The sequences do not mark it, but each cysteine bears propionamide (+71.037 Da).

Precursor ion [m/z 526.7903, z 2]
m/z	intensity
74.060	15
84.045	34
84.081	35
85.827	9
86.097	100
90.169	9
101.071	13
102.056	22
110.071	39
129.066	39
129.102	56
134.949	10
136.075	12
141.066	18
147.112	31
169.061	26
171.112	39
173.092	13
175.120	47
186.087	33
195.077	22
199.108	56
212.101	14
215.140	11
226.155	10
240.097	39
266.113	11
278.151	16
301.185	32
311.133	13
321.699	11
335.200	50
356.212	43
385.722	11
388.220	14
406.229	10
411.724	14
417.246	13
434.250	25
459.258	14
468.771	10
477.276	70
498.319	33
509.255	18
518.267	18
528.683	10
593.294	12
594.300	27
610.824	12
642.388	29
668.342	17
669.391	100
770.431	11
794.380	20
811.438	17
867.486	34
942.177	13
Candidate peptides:
1. ANPTPLASPGK, high
Modified residues: none | Formula: C46H77N13O15 | Calculated monoisotopic mass: 1051.5662 Da | Precursor error: -0.2 ppm | Intensity explained: 42% | Backbone bonds with an ion: 7 of 10 | Protein's organism: Bos taurus | Residues the ladder does not order: A1-N2, P5-L6, P9-G10
Peaks accounted for: y1 = 147.112; y3 = 301.185; y4 = 388.220; y5 = 459.258; y7 = 669.391; y7^2+ = 335.200; y8 = 770.431; y8^2+ = 385.722; y9 = 867.486; y9^2+ = 434.250; b2 = 186.087; y1-H2O = 129.102; b2-NH3 = 169.061; b3-NH3 = 266.113; precursor-NH3^2+ = 518.267; imm. T = 74.060; imm. K-NH3 = 84.081; imm. L/I = 86.097

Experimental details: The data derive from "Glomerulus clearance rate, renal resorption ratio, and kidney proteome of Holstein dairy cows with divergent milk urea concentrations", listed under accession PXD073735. Sample: Bos taurus. Sample conditions: strain: German Holstein; material: kidney cortex and medulla; medium: total mixed ration, 15% crude protein. The peptides result from digestion with trypsin. Data acquired on Q Exactive HF.